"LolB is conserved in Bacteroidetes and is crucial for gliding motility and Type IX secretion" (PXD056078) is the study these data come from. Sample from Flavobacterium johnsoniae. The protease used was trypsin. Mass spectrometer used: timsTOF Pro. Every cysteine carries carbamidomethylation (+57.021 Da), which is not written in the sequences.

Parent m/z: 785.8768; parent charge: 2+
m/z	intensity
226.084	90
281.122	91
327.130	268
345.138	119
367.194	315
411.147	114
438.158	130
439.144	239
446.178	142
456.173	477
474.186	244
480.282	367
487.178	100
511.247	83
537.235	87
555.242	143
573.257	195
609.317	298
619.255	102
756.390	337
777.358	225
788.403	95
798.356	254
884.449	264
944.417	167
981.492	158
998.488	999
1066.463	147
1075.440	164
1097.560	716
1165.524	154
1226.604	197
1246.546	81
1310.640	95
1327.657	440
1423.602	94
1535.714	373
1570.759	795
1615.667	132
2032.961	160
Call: ENTEVNQFELGYK
Match confidence: near certain
Precursor error: +5.1 ppm
Matched intensity: 62%
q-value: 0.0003
Order not shown by the fragments: E1-N2, G11-K13
Assigned peaks: 998.488 is y8, 1097.560 is y9, 456.173 is b4-H2O, 1327.657 is y11, 480.282 is y4, 756.390 is y6, 367.194 is y3, 609.317 is y5, 327.130 is b3-H2O, 884.449 is y7, 474.186 is b4, 777.358 is prec-NH3^2, 1226.604 is y10, 573.257 is b5, 944.417 is b8-H2O, 555.242 is b5-H2O, 345.138 is b3, 1310.640 is y11-NH3, 226.084 is b2-H2O